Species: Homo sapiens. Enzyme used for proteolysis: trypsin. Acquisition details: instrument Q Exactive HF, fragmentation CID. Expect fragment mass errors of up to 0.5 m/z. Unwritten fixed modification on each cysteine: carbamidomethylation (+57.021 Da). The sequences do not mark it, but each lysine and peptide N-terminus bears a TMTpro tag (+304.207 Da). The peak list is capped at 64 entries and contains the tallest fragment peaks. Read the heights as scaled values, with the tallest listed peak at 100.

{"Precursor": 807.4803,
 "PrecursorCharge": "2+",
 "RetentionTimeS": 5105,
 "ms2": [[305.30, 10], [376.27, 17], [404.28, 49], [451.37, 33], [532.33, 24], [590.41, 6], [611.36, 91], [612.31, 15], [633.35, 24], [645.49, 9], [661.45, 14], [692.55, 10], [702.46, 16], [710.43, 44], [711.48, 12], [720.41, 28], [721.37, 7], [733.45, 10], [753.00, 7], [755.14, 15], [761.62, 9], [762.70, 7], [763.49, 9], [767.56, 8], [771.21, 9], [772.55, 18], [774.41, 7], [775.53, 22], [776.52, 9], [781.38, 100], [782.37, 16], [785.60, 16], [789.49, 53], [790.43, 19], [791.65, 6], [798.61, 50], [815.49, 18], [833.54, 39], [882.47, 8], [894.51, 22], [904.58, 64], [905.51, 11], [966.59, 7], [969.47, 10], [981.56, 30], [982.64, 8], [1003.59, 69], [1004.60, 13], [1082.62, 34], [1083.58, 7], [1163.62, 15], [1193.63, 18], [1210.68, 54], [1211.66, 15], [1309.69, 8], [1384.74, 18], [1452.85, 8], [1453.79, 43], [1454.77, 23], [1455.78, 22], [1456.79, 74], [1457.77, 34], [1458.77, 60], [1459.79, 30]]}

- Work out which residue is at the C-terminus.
  Lysine, written K.

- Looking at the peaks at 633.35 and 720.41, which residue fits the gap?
  Gap 87.06: serine (S), residue mass 87.03.

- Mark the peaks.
  376.27: a1, 404.28: b1, 451.37: y1, 532.33: b2, 611.36: y2, 612.31: y2 isotope, 633.35: b3, 702.46: b4-H2O, 710.43: y3, 711.48: y3 isotope, 720.41: b4, 721.37: b4 isotope, 763.49: y4-H2O, 781.38: y4, 782.37: y4 isotope, 798.61: prec-H2O^2+, 815.49: b5-H2O, 833.54: b5, 894.51: y5, 904.58: b6, 905.51: b6 isotope, 981.56: y6, 982.64: y6 isotope, 1003.59: b7, 1004.60: b7 isotope, 1082.62: y7, 1083.58: y7 isotope, 1163.62: b8, 1193.63: y8-NH3, 1210.68: y8, 1211.66: y8 isotope

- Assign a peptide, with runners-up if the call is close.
  1. VQTSIAVCK, 99%

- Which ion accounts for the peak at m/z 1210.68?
  m/z 1210.68: y8, the last 8 residues (QTSIAVCK), charge 1+.

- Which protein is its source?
  Transcription termination factor 2 (TTF2, Q9UNY4), residues 747 to 755.

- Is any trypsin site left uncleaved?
  Count: 0.

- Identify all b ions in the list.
  b1, b2, b3, b4, b5, b6, b7 and b8.